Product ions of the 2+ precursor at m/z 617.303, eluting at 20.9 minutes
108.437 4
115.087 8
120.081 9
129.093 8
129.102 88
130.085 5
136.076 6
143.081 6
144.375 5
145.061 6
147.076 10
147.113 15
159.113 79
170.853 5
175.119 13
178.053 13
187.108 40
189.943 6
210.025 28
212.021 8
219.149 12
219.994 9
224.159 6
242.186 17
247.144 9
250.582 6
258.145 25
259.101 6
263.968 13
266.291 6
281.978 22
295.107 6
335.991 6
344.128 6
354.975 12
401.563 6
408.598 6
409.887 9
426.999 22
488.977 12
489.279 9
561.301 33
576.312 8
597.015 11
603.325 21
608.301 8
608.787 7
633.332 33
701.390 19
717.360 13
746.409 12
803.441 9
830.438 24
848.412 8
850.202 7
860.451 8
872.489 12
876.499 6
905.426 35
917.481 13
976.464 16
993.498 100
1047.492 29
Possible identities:
* SVAAGMNPMDLK 0.99
Modified residues: none
Formula: C51H88N14O17S2
Neutral mass: 1232.591 Da
Residues the ladder does not order: S1-V2, P8-L11
What each peak is:
129.102 → y1-H2O
130.085 → y1-NH3
147.113 → y1
159.113 → a2
187.108 → b2
242.186 → y2-H2O
258.145 → b3
344.128 → int. PMD
603.325 → y5
608.301 → parent-H2O++
608.787 → parent-NH3++
717.360 → y6
848.412 → y7
905.426 → y8
976.464 → y9
1047.492 → y10

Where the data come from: Digestion: trypsin. Instrument = Orbitrap Fusion Lumos.